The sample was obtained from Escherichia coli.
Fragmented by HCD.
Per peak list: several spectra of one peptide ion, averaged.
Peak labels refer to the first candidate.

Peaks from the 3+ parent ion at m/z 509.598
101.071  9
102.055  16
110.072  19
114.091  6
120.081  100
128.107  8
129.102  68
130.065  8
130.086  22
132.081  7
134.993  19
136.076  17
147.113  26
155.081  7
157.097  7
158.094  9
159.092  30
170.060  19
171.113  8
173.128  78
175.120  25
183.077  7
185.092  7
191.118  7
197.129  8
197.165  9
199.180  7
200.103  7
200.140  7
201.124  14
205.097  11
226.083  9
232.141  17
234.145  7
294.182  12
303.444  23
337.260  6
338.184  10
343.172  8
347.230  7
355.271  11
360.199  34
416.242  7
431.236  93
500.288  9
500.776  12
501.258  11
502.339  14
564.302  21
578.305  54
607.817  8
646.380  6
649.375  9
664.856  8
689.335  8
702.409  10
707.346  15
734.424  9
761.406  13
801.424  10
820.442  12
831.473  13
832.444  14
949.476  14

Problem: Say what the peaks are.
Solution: Imm-F (120.081), y4+ (431.236), y5+ (578.305), y3+ (360.199), y1+ (175.120), y2+ (232.141), Imm-E (102.055), y6+ (707.346), b4+ (502.339), b8+ (949.476), b7+ (820.442), b3+ (355.271), b5+ (649.375), Imm-Q (101.071), y1-NH3+ (158.094), y3-NH3+ (343.172), y6-H2O+ (689.335), b3-H2O+ (337.260)

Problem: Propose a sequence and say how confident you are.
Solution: KLLFM(ox)GNEFAQGR
How sure: 99%

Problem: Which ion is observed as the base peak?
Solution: The ion at m/z 120.081 is Imm-F, corresponding to the immonium ion of phenylalanine.